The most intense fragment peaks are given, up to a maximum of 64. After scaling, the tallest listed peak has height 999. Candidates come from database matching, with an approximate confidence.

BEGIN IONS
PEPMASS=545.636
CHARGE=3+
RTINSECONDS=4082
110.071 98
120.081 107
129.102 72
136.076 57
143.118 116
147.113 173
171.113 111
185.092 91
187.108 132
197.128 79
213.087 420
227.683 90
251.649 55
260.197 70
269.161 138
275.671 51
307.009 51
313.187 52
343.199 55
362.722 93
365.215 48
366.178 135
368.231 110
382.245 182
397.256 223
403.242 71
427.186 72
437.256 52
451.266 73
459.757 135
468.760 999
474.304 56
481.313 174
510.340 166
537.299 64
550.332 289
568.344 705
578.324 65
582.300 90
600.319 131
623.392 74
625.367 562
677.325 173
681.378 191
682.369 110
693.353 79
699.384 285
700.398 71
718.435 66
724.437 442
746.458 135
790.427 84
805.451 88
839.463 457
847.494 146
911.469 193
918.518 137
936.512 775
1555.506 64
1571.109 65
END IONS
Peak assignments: {"y1 +K": 147.113, "y2 +L": 260.197, "y3 +H": 397.256, "y4 +L": 510.340, "y5 +D": 625.367, "y5^2": 313.187, "y6 +V": 724.437, "y6^2": 362.722, "y7 +D": 839.463, "y8 +P": 936.512, "y8^2": 468.760, "b3 +(+43.01)-VPK": 368.231, "b4 +I": 481.313, "b5 +S": 568.344, "b6 +M": 699.384, "b8 +PD": 911.469, "y1-H2O": 129.102, "y8-H2O^2": 459.757, "b5-H2O": 550.332, "b5-H2O^2": 275.671, "b6-H2O": 681.378, "int(PD-CO)": 185.092, "int(PD)": 213.087, "int(DLH)": 366.178, "int(PDVDLH)": 677.325, "imm(H)": 110.071}
Candidate peptides: {"(+43.01)-VPKISMPDVDLHLK": "85%", "anything else": "15%"}
PTMs: carbamylation on the N-terminus | Formula: C73H123N19O21S | Intensity explained: 70% | Bond coverage: 11 of 13 | Protein match: Neuroblast differentiation-associated protein AHNAK (AHNAK, Q09666) | Precursor neutral mass: 1633.886 Da | Order not fixed by the main ion series: V1-K3

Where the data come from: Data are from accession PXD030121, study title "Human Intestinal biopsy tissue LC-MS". The sample is from Homo sapiens. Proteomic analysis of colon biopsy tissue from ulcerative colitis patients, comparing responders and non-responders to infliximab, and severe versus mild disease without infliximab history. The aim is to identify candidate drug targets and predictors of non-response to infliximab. The sample: material: colon biopsy tissue; clinical group: severe ulcerative colitis; treatment: none (no infliximab history). Proteins were cut into peptides with trypsin. The instrument in this experiment was Orbitrap Exploris 480; ions were fragmented by HCD.